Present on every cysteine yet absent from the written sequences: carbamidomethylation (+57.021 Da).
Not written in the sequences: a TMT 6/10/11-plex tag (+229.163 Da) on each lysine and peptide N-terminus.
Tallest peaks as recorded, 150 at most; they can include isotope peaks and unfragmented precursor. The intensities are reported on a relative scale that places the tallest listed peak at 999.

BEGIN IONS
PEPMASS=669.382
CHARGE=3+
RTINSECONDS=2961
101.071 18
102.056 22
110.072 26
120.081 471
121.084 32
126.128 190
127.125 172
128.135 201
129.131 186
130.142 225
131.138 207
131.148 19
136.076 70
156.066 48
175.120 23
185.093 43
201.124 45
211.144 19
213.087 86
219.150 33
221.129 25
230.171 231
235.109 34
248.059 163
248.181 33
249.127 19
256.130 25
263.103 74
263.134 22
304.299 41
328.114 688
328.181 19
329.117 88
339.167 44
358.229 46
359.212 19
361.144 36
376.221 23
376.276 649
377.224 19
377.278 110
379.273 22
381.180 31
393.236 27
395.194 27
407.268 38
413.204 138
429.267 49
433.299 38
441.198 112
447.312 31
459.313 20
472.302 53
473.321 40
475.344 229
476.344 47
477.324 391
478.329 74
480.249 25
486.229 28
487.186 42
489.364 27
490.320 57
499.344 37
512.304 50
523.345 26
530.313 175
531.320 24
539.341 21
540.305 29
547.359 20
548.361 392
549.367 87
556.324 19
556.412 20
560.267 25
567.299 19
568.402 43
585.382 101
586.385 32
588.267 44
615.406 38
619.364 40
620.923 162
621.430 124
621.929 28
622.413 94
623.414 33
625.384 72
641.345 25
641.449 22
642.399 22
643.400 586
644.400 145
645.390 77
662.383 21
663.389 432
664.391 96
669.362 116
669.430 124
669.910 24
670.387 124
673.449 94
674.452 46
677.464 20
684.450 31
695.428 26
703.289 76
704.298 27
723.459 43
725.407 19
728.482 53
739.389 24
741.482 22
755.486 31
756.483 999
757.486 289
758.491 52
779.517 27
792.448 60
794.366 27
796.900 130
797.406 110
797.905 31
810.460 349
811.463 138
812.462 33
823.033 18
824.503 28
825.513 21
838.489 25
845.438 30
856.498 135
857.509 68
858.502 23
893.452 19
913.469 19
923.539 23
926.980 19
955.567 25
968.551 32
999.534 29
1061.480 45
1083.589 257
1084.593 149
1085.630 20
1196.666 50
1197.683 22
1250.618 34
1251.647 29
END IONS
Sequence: QATLIPDDIFDATK (confidence 99%)
Mods: only the fixed ones; Elemental formula: C85[13C]8H150N18[15N]2O28; Calculated mass: 2005.1138 Da; Share of listed intensity explained: 66%; Backbone bonds with an ion: 11 of 13; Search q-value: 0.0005; Source protein: Leucine rich repeat containing 40 (Lrrc40, A0A8I6GL58); Position in protein: 410-423
Fragment ions:
immonium Q 101.071
immonium F 120.081
immonium F 13C 121.084
tag reporter 126.128
tag reporter 127.125
tag reporter 128.135
tag reporter 129.131
tag reporter 130.142
tag reporter 131.138
tag reporter 131.148
int PD-CO 185.093
int IP 211.144
int PD 213.087
tag ion 230.171
int FD-CO 235.109
int FD 263.103
int PDD 328.114
int PDD 13C 329.117
b1 358.229
y1 376.276
y1 13C 377.278
b2 429.267
int IPDD 441.198
y2-H2O 459.313
y2 477.324
y2 13C 478.329
b3-H2O 512.304
b3 530.313
b3 13C 531.320
y3 548.361
y3 13C 549.367
int PDDIF 588.267
a4 615.406
b4-H2O 625.384
b4 643.400
b4 13C 644.400
y4 663.389
y4 13C 664.391
b5 756.483
b5 13C 757.486
b5 13C2 758.491
y5-H2O 792.448
y5 810.460
y5 13C 811.463
y5 13C2 812.462
y6 923.539
b8 1083.589
b8 13C 1084.593
b9 1196.666

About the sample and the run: This one is from Rattus norvegicus. Sample details: material: adenohypophysis; multiplexed conditions: negative control and GnRH (gonadorelin) treated. Enzyme: trypsin. Precursors were fragmented using HCD; instrument: Q Exactive HF.